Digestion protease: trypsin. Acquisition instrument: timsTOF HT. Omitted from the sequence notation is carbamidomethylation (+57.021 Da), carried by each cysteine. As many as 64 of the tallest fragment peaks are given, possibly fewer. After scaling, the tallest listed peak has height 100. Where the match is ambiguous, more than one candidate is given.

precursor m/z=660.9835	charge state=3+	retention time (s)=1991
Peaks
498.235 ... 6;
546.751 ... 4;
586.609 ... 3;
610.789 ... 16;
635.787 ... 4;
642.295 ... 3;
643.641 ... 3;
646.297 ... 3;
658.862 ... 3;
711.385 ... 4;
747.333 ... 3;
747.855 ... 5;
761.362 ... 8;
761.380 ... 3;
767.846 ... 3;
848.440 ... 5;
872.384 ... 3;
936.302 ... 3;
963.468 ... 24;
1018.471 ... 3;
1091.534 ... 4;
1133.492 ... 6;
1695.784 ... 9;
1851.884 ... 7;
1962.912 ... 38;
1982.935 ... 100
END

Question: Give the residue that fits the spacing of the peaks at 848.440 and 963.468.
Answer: The step is 115.028; aspartate (D) has residue mass 115.027 and matches it.

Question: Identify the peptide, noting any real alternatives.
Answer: ERPVATGHDEQSWAQNR
ID confidence: very strong, 99%
Close rivals: -

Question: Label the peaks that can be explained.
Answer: b9 = 963.468; b11^2+ = 610.789; y15 = 1695.784; y6 = 761.362; y16 = 1851.884; y9 = 1133.492; b8 = 848.440; b10^2+ = 546.751; y10^2+ = 635.787; b7 = 711.385; b13^2+ = 747.333; y8 = 1018.471; y7-17 = 872.384

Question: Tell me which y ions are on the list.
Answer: y6, y8, y9, y10, y15 and y16.

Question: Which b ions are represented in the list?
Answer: b7, b8, b9, b10, b11 and b13.

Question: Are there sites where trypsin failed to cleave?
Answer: Zero missed sites.